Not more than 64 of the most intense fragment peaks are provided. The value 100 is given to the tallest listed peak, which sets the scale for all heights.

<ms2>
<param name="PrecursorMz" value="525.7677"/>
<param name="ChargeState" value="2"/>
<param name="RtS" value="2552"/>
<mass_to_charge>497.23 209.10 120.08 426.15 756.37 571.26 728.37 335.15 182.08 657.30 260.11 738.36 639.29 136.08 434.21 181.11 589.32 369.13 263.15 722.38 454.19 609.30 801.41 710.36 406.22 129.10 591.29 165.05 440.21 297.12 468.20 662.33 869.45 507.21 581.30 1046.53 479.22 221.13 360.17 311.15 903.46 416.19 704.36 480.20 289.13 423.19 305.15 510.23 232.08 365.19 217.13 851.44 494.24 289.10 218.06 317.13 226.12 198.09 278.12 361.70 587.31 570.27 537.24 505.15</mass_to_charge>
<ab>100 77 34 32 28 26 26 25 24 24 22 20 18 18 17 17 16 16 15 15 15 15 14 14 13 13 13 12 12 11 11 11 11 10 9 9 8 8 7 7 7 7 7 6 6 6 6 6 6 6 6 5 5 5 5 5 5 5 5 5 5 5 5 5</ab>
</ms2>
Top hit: FPTSHSVLY
Chance of being right: 99%
Modified residues: none | Formula: C50H71N11O14 | Calculated monoisotopic mass: 1049.5182 Da | Precursor error: +2.5 ppm | Explained intensity: 27% | Bond coverage: 5 of 8 | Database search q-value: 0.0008 | Protein match: Tetratricopeptide repeat protein 7A (TTC7A, Q9ULT0) | Taxon: Homo sapiens | Order taken from the database: P2-H5
Peak identities: 120.08 (Imm-F); 136.08 (Imm-Y); 182.08 (y1); 217.13 (a2); 510.23 (internal PTSHS); 570.27 (b5); 609.30 (internal PTSHSV); 639.29 (b6-H2O); 657.30 (b6); 728.37 (a7); 738.36 (b7-H2O); 756.37 (b7); 851.44 (b8-H2O); 869.45 (b8); 903.46 (y8)

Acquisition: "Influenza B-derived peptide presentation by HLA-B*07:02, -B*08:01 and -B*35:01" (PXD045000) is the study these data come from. The sample originates from Homo sapiens. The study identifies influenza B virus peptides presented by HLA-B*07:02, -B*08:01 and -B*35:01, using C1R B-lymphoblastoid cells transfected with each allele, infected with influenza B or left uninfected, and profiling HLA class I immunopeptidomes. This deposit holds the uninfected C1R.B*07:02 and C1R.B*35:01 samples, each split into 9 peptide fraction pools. Recorded for this sample: strain: C1R.B*35:01; material: B-lymphoblastoid cells; genotype: transfected with HLA-B*35:01; treatment: uninfected; extract: HLA class I peptides immunopurified with W6/32 antibody; fraction: pool 8. Digestion: none; peptides measured without protease treatment. Acquired on Q Exactive.